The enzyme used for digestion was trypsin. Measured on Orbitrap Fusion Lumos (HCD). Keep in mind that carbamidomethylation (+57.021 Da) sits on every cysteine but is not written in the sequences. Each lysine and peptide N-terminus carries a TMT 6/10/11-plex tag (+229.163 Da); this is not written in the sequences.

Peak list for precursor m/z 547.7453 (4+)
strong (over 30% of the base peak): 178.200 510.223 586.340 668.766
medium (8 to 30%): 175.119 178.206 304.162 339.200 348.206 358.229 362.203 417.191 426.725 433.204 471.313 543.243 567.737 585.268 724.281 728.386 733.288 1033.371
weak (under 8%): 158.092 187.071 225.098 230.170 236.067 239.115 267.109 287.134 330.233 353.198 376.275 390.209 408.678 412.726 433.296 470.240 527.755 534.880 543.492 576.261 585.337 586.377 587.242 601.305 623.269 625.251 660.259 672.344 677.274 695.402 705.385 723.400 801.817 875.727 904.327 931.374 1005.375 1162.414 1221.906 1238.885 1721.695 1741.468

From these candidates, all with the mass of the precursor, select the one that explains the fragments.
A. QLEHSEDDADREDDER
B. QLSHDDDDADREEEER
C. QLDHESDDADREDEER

Final answer: C, QLDHESDDADREDEER. Matched b and y ions by option: 5 for A, 7 for B and 21 for C.

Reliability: 99%
Matched peaks: {"175.119": "y1", "304.162": "y2", "433.204": "y3", "677.274": "y5", "417.191": "y6(2+)", "510.223": "y8(2+)", "567.737": "y9(2+)", "625.251": "y10(2+)", "668.766": "y11(2+)", "733.288": "y12(2+)", "801.817": "y13(2+)", "534.880": "y13(3+)", "358.229": "b1", "471.313": "b2", "586.340": "b3", "723.400": "b4", "362.203": "b4(2+)", "426.725": "b5(2+)", "470.240": "b6(2+)", "527.755": "b7(2+)", "585.268": "b8(2+)", "158.092": "y1-NH3", "287.134": "y2-NH3", "408.678": "y6-NH3(2+)", "931.374": "y7-NH3", "724.281": "y12-H2O(2+)", "705.385": "b4-H2O", "353.198": "b4-H2O(2+)", "576.261": "b8-H2O(2+)", "330.233": "a1", "695.402": "a4", "543.243": "prec-H2O(4+)", "543.492": "prec-NH3(4+)", "187.071": "int DA", "239.115": "int HE-CO", "267.109": "int HE", "230.170": "whole tag"}